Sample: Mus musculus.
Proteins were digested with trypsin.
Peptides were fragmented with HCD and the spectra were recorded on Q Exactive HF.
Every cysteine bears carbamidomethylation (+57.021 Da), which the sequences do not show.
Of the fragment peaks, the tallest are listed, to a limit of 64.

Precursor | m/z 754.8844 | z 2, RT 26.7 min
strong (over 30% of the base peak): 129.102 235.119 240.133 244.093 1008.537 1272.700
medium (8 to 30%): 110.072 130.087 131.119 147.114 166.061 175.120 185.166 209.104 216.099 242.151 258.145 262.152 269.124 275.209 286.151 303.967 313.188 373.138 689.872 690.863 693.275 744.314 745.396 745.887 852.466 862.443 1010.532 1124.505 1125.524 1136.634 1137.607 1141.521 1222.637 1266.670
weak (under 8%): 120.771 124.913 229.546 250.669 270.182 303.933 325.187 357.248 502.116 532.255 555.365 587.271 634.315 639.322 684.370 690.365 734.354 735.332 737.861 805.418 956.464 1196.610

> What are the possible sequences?
NEEKPVQMMFKK (99%)

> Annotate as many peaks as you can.
- 129.102: y1-H2O
- 1008.537: y8
- 244.093: b2
- 745.887: parent-H2O++
- 147.114: y1
- 373.138: b3
- 275.209: y2
- 1136.634: y9
- 130.087: y1-NH3
- 216.099: a2
- 956.464: b8
- 587.271: internal PVQMM
- 325.187: internal PVQ
- 684.370: y5

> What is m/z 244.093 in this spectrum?
The ion at m/z 244.093 is b2, corresponding to the first 2 residues (NE), charge 1+.

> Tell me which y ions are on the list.
y1, y2, y5, y8 and y9.